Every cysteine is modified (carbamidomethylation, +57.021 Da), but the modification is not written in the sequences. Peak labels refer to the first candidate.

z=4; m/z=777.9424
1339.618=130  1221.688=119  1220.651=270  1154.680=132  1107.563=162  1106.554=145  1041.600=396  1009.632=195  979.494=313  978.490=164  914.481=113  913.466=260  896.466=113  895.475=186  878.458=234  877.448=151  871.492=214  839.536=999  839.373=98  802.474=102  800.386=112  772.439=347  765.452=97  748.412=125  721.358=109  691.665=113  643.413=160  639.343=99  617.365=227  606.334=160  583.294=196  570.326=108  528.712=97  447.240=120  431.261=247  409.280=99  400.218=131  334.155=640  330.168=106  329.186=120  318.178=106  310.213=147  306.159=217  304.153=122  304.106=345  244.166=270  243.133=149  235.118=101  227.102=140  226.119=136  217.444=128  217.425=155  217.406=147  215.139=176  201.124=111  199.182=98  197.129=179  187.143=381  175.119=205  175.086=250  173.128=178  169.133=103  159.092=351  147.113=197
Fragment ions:
147.113: y1
318.178: y3
431.261: y4
643.413: y6
839.536: y8
1009.632: y10
243.133: b2
800.386: b7
913.466: b8
639.343: b11++
895.475: b8-H2O
215.139: a2
310.213: internal IPV
409.280: internal PVLV
Best candidate: IEASRNELHNLLDKPQLQGIPVLVLGNK
Chance of being right: 90%
Modified residues: none
Molecular formula: C138H234N40O41
Calculated monoisotopic mass: 3107.7455 Da
Precursor error: -1.6 ppm
Matched intensity: 25%
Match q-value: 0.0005
Source protein: ADP-ribosylation factor-like protein 8B (ARL8B, Q2KI07)
Neutral mass: 3107.740 Da
Residues whose order the peaks leave open: I1-E2, A3-E7, H9-L11, L12-Q18, G19-I20, P21-V22, L23-V24, G26-N27

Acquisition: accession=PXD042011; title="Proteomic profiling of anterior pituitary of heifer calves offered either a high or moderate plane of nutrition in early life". This sample is of Bos taurus origin. Sample details: material: anterior pituitary; time: 21 weeks of age. Cleaved with trypsin. Mass spectrometer: Q Exactive HF. Fragmentation method: HCD.